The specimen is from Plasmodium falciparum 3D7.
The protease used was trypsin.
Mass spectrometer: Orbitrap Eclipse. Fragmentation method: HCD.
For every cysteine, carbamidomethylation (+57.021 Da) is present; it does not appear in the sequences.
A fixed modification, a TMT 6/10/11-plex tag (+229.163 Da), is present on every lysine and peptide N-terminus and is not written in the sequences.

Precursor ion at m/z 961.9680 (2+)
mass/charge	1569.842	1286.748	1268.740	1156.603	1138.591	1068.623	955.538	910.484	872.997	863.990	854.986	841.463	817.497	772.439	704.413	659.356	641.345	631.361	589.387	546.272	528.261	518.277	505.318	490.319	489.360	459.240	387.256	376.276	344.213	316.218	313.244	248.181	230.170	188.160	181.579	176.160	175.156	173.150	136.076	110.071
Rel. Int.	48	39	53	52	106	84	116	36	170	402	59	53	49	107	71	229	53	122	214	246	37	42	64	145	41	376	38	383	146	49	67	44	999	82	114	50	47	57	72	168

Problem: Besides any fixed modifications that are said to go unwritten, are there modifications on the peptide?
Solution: Yes; phosphorylation on S6 and phosphorylation on S7.

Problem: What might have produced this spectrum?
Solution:
  NDSIIS(+79.97)S(+79.97)LDVNK (0.99)

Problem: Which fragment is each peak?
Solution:
y1 376.276
y2 490.319
y3 589.387
y4 704.413
y5 817.497
b1 344.213
b2 459.240
b3 546.272
b4 659.356
b5 772.439
b3-18 528.261
b4-18 641.345
b6-98 841.463
a1 316.218
a3 518.277
a4 631.361
whole tag 230.170

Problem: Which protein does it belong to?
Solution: Zinc finger protein, putative (PF3D7_1008100, Q8IJW2), residues 1374 to 1385.

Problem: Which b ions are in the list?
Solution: b1, b2, b3, b4 and b5.

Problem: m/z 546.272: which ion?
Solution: The m/z 546.272 peak is b3, meaning the first 3 residues (NDS), charge 1+.